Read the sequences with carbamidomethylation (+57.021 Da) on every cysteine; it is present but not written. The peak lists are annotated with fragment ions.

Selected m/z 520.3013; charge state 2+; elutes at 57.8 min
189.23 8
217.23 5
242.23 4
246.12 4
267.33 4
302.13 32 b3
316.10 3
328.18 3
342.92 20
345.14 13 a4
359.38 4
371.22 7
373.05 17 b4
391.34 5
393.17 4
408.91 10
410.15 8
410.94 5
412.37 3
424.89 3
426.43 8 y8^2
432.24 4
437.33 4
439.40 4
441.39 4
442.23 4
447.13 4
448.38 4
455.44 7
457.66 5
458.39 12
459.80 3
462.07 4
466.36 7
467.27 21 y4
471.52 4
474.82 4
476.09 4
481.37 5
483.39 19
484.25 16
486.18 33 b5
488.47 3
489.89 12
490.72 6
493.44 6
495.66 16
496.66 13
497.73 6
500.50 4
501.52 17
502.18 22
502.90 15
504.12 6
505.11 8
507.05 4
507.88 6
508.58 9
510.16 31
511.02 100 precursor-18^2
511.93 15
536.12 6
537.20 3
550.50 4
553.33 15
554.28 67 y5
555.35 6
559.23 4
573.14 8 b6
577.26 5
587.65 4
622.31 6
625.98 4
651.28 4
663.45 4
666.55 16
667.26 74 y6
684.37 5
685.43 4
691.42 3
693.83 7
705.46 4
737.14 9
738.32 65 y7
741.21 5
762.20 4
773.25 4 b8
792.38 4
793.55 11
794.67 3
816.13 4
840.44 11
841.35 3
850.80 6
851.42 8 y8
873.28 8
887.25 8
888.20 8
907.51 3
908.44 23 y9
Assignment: MGLALSSLNK(+6)
Match confidence: 99%
Other candidates: n/a
Modified residues: a heavy SILAC label on K10; Mass error: +4.0 ppm; Matched intensity: 44%; Bonds covered: 7 of 9; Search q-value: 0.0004; From protein: Small glutamine-rich tetratricopeptide repeat-containing protein alpha (Sgta, Q8BJU0); Position in protein: 166-175; Taxon: Mus musculus; Observed mass: 1038.588 Da; Order taken from the database: S7-L8, N9-K10

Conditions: The biological source of the sample is Mus musculus. Recorded for this sample: strain: TtT/GF; material: cultured cells; silac mix: vehicle (light) and SB431542 TGFβ receptor I inhibitor (heavy); fraction: fraction 21. For digestion, trypsin was used. For these measurements the instrument was LTQ Orbitrap. Fragment masses are of low resolution, good to about 0.5 m/z.